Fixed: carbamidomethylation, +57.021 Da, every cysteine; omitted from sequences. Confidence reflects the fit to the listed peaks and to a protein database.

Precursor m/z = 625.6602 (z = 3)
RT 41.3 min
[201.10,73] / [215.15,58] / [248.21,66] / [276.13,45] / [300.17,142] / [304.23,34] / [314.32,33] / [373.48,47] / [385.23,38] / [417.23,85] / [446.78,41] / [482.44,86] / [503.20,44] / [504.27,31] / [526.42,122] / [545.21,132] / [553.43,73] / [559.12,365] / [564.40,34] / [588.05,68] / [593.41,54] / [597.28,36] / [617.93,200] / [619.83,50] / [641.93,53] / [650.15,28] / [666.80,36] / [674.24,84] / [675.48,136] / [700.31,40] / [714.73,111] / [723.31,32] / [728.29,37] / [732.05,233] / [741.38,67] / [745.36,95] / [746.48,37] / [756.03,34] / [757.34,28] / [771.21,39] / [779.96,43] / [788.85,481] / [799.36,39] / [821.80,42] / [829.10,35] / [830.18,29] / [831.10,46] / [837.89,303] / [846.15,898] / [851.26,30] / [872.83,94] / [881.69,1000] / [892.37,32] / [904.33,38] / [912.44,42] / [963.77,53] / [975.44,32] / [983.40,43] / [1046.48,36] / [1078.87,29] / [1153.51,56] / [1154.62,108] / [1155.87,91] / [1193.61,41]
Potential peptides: {"VTPPSTVFAAYNHLETK": "probable, 90%"}
Chemical formula: C86H131N21O26; Monoisotopic mass: 1873.9574 Da; Mass error: +0.7 ppm; Explained intensity: 20%; Backbone bonds with an ion: 7 of 16; From protein: Cephalosporin-C deacetylase (cah, P94388); Position in protein: 271-287; Protein's organism: Bacillus subtilis
Identified fragments: 201.10 (b2), 248.21 (y2), 482.44 (b5), 559.12 (y15(3+) or b11-18(2+)), 597.28 (y10(2+)), 723.31 (y6-18), 732.05 (y13-18(2+)), 837.89 (y15(2+)), 904.33 (y7), 975.44 (y8), 1046.48 (y9), 1193.61 (y10)

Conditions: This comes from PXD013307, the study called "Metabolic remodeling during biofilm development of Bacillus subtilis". Sample origin: Bacillus subtilis subsp. subtilis NCIB 3610 = ATCC 6051 = DSM 10. Sample details: strain: NCIB 3610; material: pellicle biofilm cells; time: 28 h. The sample was digested using trypsin. The experiment used HCD for fragmentation. Fragment tolerance: 0.5 m/z.